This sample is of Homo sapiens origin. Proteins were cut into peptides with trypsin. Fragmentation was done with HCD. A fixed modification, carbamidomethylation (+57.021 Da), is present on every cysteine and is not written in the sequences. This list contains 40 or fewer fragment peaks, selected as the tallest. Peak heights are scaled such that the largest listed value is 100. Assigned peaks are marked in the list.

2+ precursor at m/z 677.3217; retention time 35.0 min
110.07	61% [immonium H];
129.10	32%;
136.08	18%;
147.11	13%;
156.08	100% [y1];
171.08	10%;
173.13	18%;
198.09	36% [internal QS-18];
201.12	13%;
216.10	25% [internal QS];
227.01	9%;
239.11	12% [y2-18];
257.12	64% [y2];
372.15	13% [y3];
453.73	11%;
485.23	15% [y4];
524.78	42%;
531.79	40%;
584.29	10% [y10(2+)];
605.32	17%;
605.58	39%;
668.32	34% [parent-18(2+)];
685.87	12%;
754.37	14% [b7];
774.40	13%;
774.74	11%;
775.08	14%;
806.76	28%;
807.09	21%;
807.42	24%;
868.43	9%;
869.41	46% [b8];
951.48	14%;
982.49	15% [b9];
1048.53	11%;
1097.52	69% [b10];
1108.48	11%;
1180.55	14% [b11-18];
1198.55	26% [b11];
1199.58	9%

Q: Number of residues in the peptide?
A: The peptide is 12 residues long.

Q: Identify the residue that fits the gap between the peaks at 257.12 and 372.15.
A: The gap is 115.03, which matches aspartate (D), residue mass 115.03.

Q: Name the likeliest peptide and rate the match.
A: GERQSPVDIDTH [98%]

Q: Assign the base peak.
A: The identity of the m/z 156.08 peak is y1: the last residue (H), charge 1+.

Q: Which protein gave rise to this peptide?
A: Carbonic anhydrase 2 (CA2, P00918), residues 25 to 36.